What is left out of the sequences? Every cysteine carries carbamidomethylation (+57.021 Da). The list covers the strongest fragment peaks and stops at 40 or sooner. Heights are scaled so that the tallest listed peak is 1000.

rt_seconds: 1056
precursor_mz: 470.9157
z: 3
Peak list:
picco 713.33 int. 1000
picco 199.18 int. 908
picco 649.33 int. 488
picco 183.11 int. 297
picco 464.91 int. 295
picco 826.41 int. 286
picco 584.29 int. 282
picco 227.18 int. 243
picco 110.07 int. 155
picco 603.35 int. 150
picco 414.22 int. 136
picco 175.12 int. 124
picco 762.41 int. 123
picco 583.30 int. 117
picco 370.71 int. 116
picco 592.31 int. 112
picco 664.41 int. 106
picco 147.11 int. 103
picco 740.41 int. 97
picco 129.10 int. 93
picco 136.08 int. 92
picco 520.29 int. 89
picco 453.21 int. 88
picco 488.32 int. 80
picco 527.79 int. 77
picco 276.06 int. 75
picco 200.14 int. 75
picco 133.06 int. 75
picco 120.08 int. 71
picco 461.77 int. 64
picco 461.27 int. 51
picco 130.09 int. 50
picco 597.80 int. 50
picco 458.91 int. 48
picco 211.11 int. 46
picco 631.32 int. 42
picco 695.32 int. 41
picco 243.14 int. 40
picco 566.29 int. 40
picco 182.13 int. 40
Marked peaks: 175.12 = y1 +R; 488.32 = y4 +SLI; 603.35 = y5 +D; 740.41 = y6 +H; 370.71 = y6++; 414.22 = y7++ +S; 527.79 = y9++ +NL; 592.31 = y10++ +E; 583.30 = y10-H2O++; 211.11 = b2-NH3; 453.21 = b4-H2O; 566.29 = b5-H2O; 200.14 = a2; 464.91 = precursor-H2O+++; 110.07 = H immonium
Top hit: QVENLSHDSLIR
Chance of being right: 0.99
Other candidates: nothing close
PTMs: none; Formula: C59H99N19O21; Monoisotopic mass: 1409.7263 Da; Intensity explained: 26%; Order not shown by the fragments: Q1-V2, N4-L5, S9-I11

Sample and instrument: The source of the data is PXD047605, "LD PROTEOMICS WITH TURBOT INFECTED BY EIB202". The biological source of the sample is Scophthalmus maximus. Recorded for this sample: material: liver lipid droplets; time: 48 hours post-injection; treatment: PBS injection (control). The sample was digested using trypsin. Acquired on Q Exactive HF with HCD.